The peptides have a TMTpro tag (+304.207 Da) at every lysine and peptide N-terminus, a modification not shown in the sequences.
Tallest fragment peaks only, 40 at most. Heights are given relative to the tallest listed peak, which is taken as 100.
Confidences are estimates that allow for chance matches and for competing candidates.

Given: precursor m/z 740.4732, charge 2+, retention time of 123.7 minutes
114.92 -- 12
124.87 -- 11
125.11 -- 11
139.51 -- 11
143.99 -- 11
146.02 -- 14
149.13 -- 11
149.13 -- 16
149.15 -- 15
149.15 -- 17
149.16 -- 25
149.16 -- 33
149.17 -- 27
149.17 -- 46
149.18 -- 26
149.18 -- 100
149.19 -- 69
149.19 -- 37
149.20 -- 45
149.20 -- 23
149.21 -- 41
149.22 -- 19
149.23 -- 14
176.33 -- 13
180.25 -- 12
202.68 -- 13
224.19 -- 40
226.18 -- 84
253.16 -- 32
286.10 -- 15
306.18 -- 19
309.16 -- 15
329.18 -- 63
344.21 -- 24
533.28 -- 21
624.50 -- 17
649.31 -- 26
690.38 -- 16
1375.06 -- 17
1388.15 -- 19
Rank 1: QQELLLK - 0.60; else something unlisted - 0.40
Observed mass: 1478.932 Da
Explained peaks:
b3: 690.38

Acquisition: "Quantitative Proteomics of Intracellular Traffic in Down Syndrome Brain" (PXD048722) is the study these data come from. The biological material was derived from Mus musculus. Cortex synaptic (Triton-insoluble) fraction; urea/thiourea extraction, barocycler trypsin digestion, TMTpro 16plex labelling, high-pH reversed-phase fractionation with concatenation; nanoLC C18 on Orbitrap Eclipse with FAIMS (CV -45/-60/-75), HCD MS2. Sample conditions: strain: Ts65Dn x B6C3F1 offspring; material: cerebral cortex synaptic fraction; extract: Triton-insoluble synaptic fraction. Proteins were digested with trypsin.